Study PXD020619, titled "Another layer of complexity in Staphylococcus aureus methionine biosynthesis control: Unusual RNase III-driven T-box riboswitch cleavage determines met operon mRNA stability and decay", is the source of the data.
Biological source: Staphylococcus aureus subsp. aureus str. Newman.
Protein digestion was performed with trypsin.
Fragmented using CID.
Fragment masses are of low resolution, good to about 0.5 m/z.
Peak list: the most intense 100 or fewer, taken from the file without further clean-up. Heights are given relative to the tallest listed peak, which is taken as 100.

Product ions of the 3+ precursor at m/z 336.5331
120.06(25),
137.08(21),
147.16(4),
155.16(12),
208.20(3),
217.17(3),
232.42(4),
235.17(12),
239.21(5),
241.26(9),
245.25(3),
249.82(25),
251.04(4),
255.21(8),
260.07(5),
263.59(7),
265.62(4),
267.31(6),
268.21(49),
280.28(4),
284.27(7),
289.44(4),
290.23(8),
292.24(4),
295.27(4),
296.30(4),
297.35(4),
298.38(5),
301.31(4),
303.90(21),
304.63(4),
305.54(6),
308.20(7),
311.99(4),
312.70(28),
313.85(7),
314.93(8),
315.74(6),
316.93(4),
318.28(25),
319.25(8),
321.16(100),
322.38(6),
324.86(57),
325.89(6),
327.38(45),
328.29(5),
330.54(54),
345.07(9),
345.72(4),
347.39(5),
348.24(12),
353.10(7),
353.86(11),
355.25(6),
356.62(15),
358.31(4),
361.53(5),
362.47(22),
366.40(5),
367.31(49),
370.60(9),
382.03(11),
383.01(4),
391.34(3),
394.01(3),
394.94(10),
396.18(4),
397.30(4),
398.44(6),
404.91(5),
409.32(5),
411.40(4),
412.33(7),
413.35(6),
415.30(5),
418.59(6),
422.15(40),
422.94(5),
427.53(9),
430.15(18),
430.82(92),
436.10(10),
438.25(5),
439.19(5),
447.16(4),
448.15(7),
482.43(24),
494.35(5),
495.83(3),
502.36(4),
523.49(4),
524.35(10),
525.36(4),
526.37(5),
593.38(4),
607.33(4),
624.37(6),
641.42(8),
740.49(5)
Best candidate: FK[Label:13C(6)15N(2)]NQDVLK[Label:13C(6)15N(2)] [confident, 99%]
Chemical formula: C33[13C]12H74N8[15N]4O13; Calculated mass: 1006.5782 Da; Explained intensity: 40%; Organism: Staphylococcus aureus
Ion assignments: immonium F at 120.06; y(1)-H2O at 137.08; y(1) at 155.16; y(2) at 268.21; b(2) at 284.27; b(5) 2+ at 321.16; prec-H2O 3+ at 330.54; y(6)-H2O 2+ at 353.86; y(3) at 367.31; b(6) 2+ at 370.60; b(7) 2+ at 427.53; y(7) 2+ at 430.82; y(4) at 482.43; b(4) at 526.37; b(5) at 641.42; b(6) at 740.49